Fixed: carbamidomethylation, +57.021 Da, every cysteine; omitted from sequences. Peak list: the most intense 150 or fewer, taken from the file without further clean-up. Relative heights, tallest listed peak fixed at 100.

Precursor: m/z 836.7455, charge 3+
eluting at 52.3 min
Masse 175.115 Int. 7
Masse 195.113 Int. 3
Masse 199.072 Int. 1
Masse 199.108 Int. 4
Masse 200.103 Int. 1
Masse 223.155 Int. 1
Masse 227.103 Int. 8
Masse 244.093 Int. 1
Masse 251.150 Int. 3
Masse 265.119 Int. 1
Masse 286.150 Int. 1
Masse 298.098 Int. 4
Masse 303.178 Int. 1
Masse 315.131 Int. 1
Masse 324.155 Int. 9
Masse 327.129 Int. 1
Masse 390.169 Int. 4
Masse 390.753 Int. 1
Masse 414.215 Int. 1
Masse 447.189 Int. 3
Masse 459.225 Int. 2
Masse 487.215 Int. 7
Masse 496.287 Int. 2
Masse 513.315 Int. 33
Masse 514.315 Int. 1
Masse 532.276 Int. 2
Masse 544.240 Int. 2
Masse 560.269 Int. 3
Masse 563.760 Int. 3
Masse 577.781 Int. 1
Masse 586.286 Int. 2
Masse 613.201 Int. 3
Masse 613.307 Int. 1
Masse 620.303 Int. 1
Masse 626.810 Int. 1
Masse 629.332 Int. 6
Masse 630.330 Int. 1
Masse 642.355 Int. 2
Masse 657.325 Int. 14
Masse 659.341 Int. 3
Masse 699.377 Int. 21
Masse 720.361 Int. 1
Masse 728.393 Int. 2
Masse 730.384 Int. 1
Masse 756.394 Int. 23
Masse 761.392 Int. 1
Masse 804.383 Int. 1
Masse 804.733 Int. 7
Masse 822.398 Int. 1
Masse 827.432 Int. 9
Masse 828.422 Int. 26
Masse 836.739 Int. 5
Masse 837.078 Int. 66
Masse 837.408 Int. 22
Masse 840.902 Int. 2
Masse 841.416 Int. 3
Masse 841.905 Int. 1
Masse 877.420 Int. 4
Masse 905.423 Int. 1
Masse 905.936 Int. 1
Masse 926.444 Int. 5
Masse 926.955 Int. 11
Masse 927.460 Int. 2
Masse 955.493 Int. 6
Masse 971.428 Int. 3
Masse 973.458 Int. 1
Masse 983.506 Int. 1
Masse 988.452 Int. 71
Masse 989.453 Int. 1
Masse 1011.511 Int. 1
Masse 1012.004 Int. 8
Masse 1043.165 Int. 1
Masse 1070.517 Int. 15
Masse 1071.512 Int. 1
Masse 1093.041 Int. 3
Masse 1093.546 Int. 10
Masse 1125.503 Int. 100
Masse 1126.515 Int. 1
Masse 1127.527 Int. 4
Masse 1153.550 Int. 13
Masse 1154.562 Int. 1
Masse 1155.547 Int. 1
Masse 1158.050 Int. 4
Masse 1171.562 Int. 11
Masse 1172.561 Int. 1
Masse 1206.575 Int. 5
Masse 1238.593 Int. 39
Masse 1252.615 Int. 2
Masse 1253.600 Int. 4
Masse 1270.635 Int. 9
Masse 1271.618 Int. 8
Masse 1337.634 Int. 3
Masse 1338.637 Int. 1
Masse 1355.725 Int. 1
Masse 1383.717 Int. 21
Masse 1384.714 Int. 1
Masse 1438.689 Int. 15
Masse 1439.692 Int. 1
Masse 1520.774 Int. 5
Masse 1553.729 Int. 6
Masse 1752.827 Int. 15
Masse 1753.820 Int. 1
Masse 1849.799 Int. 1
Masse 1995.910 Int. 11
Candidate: PPEYGIVAQDTVIHCEGEPIQR
Estimated probability: 0.99
Modifications: only the fixed ones | Mass error: +1.3 ppm | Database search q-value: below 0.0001 | From protein: CDC48 protein (SMACR_00109, A0A8S8ZNS3) | Protein positions: 190-211 | Cleavage: one end was not made by the enzyme | Order taken from the database: P19-I20, Q21-R22
Matched peaks:
195.11	b2
199.11	internal PE-CO
200.10	internal AQ
223.16	internal IH-CO
227.10	internal PE
244.09	internal QD
251.15	internal IH
286.15	y2-NH3
298.10	internal HC
303.18	y2
315.13	internal AQD
324.16	b3
447.19	internal PEYG
459.23	a4
487.22	b4
496.29	y4-NH3
513.32	y4
514.32	y4 iso1
544.24	b5
560.27	internal PEYGI
629.33	a6
630.33	a6 iso1
642.36	y5
657.33	b6
659.34	internal PEYGIV
699.38	y6
728.39	a7
756.39	b7
827.43	b8
828.42	y7
836.74	p+++
840.90	b15++
905.42	b16++
926.44	y16++
955.49	b9
971.43	y8-NH3
988.45	y8
989.45	y8 iso1
1011.51	y18++
1070.52	b10
1071.51	b10 iso1
1093.04	y19++
1125.50	y9
1126.52	y9 iso1
1153.55	b11-H2O
1154.56	b11-H2O iso1
1171.56	b11
1172.56	b11 iso1
1238.59	y10
1252.62	b12-H2O
1253.60	b12-NH3
1270.64	b12
1355.73	a13
1383.72	b13
1384.71	b13 iso1
1520.77	b14
1553.73	y13
1752.83	y15
1753.82	y15 iso1
1995.91	b18

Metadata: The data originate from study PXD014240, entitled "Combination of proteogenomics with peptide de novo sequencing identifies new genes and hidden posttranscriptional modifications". This one is from Sordaria macrospora. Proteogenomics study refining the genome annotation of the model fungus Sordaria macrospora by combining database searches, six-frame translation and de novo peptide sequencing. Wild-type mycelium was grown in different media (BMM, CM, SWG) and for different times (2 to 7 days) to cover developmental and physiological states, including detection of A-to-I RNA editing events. Sample conditions: strain: R19027 (wild type); genotype: wild type; genome: PRJNA391581; material: mycelium; time: 7 days; medium: BMM liquid medium; method: trypsin digestion, pH 8. Protease for the digest: trypsin.